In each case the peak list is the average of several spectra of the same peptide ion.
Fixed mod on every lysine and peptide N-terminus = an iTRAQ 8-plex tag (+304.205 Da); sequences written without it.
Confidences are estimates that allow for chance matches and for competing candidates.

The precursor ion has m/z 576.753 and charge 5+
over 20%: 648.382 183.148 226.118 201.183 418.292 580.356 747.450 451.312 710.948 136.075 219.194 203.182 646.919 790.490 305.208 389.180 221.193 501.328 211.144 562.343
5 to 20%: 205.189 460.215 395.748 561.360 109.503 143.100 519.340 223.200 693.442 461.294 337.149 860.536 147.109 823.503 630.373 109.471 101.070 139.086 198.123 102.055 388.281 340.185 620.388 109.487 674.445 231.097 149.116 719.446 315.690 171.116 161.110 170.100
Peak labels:
y1 +K 451.312
y2 +E 580.356
y3 +I 693.442
y4 +P 790.490
y4^2+ 395.748
b1 +L 418.292
b2 +T 519.340
b3 +E 648.382
b4 +V 747.450
b5 +L 860.536
b6^2+ +K 646.919
b7^2+ +Q 710.948
b9^2+ +PQ 823.503
y2-H2O 562.343
b2-H2O 501.328
b3-H2O 630.373
a3 620.388
a4 719.446
internal-PL-CO 183.148
internal-QP-CO 198.123
internal-PL 211.144
internal-QP 226.118
internal-TE 231.097
internal-PIE 340.185
internal-PQY 389.180
internal-PQYA 460.215
internal-KQ 561.360
internal-LKQ 674.445
immonium Q 101.070
immonium E 102.055
immonium Y 136.075
whole tag 305.208
What it could be: {"LTEVLKQPQYAPLPIEK": 0.99}
PTMs: only the fixed ones
From protein: ATP synthase subunit alpha, mitochondrial (ATPA, P92549)
Organism: Arabidopsis thaliana

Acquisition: The specimen is from Arabidopsis thaliana. Fragmentation: HCD.